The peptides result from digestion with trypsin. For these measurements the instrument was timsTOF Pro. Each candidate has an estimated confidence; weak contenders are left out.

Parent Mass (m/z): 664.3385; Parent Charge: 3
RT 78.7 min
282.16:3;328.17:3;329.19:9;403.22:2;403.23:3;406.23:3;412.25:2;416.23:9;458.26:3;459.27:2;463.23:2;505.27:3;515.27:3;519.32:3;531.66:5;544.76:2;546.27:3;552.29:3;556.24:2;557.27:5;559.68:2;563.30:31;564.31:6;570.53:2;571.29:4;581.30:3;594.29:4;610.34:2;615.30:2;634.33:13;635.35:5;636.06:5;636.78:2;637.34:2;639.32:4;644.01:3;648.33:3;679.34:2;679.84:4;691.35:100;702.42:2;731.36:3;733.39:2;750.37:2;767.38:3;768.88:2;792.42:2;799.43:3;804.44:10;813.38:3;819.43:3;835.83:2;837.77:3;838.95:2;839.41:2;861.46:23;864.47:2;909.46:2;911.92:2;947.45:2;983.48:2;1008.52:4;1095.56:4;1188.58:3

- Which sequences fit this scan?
  VASSLW[Trp->Kynurenin]TFSFGLGAFSGPR
Reliability: 90%

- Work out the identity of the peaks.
  y7+ 691.35 | y5+ 563.30 | y9+ 861.46 | y6+ 634.33 | y8+ 804.44 | y4+ 416.23 | y3+ 329.19 | y11+ 1095.56 | y10+ 1008.52 | b5+ 458.26 | b7-H2O+ 731.36 | y14++ 767.38 | b6+ 648.33 | y5-NH3+ 546.27 | b9+ 983.48

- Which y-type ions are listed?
  y3, y4, y5, y6, y7, y8, y9, y10, y11 and y14.

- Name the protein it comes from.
  Primary amine oxidase, liver isozyme (Q29437), residues 329 to 347 (other genes whose proteins hold it: 1).

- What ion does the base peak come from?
  Assignment for m/z 691.35: y7+, i.e. the last 7 residues (GAFSGPR), charge 1+.

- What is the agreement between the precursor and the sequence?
  Error -0.6 ppm vs. calculated m/z 664.3389.